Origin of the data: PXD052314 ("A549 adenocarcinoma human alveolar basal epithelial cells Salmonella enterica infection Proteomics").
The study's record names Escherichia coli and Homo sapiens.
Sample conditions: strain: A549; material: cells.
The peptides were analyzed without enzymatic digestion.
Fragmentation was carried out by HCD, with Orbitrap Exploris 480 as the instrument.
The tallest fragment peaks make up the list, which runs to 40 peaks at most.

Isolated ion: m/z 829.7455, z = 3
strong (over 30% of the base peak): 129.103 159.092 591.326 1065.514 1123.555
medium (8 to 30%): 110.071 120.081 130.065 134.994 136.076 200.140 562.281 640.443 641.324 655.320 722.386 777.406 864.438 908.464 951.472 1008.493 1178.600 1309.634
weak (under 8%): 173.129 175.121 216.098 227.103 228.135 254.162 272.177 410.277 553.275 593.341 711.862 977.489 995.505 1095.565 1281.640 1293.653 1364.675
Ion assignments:
mz,ion
175.121,y1 +R
591.326,y5
777.406,y6 +W
864.438,y7 +S
951.472,y8 +S
1008.493,y9 +G
1065.514,y10 +G
1178.600,y11 +L
1364.675,y12 +W
254.162,b2 +PR
593.341,b5 +LPE
722.386,b6 +E
908.464,b7 +W
995.505,b8 +S
1123.555,b9 +Q
562.281,b9(2+)
1309.634,b10 +W
655.320,b10(2+)
711.862,b11(2+) +L
977.489,b8-18
553.275,b9-18(2+)
1095.565,a9
1281.640,a10
216.098,int SQ
227.103,int PE
228.135,int LGG
136.076,Imm-Y
159.092,Imm-W
Ranked matches: {"PRLPEEWSQWLGGSSWPGYVR": "99%"}
Modifications: none | Molecular formula: C116H163N31O31 | Theoretical neutral mass: 2486.2131 Da | Mass error: +0.6 ppm | Bond coverage: 14 of 20 | Neutral mass: 2486.215 Da | Order not fixed by the main ion series: P1-R2, L3-E5, P17-V20